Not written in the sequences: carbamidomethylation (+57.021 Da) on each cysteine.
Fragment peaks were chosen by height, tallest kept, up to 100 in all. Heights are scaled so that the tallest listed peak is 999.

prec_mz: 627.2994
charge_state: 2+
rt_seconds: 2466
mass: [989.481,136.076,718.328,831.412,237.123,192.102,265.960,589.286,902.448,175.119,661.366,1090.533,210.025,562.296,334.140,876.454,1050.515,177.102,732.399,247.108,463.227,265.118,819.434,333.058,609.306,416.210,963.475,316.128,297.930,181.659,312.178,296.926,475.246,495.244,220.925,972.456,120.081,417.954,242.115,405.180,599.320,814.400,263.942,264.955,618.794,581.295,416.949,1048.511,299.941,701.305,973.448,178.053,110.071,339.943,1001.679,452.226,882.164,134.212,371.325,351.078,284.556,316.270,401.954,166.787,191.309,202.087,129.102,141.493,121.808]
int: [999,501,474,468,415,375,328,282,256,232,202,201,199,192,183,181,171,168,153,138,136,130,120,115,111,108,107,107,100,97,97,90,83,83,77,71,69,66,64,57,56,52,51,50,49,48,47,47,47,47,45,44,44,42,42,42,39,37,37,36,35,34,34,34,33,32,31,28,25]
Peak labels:
175.119  y1 +R
312.178  y2 +H
475.246  y3 +Y
589.286  y4 +N
718.328  y5 +E
831.412  y6 +L
416.210  y6 2+
902.448  y7 +A
989.481  y8 +S
495.244  y8 2+
1090.533  y9 +T
265.118  b2 +YT
701.305  y5-NH3
972.456  y8-NH3
247.108  b2-H2O
334.140  b3-H2O
405.180  b4-H2O
237.123  a2
110.071  Imm-H
136.076  Imm-Y
Interpretation: YTSALENYHR
Confidence in the match: 99%
Competing matches: none close
Theoretical neutral mass: 1252.5836 Da
Matched intensity: 53%
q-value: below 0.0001
Protein: Conserved protein (Rv3210c, O05856)
Location: 91-100
Protein's organism: Mycobacterium tuberculosis
Stretches of unproven order: none

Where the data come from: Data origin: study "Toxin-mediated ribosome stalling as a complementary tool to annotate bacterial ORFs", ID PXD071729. Taxon: Mycobacterium tuberculosis H37Rv. The digest was prepared with trypsin. These spectra were measured on Orbitrap Eclipse.